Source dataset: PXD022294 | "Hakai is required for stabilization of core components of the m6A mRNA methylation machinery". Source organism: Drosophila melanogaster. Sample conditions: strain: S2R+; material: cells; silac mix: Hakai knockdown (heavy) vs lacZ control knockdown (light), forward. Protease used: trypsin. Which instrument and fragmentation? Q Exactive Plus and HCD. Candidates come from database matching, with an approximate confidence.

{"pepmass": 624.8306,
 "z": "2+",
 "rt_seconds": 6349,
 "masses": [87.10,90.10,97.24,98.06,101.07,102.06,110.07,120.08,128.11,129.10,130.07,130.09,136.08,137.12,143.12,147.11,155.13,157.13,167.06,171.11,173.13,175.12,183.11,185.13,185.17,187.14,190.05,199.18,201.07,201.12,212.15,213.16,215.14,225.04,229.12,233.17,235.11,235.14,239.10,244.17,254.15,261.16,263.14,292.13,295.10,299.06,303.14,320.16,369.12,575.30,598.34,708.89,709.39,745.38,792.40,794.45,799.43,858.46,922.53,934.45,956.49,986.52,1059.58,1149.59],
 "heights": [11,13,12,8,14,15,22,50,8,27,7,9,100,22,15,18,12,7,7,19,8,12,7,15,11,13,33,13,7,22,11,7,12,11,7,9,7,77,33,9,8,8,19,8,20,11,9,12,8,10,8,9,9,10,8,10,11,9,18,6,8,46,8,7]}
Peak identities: 155.13 is y1; 212.15 is y2; 598.34 is y5; 745.38 is y6; 858.46 is y7; 986.52 is y9; 1149.59 is y10; 575.30 is y10²⁺; 263.14 is b2; 320.16 is b3; 137.12 is y1-H2O; 922.53 is y9-CH4SO; 235.14 is a2; 292.13 is internal-YGA; 136.08 is Y immonium
Shortlist:
1. VYGALM(+15.99)WSLGK(+8.01)	near certain, 98%
Mods: oxidation on M6 and a heavy SILAC label on K11 | Molecular formula: C52[13C]6H89N11[15N]2O15S | Monoisotopic mass: 1247.6464 Da | Precursor mass error: +0.2 ppm | Bond coverage: 8 of 10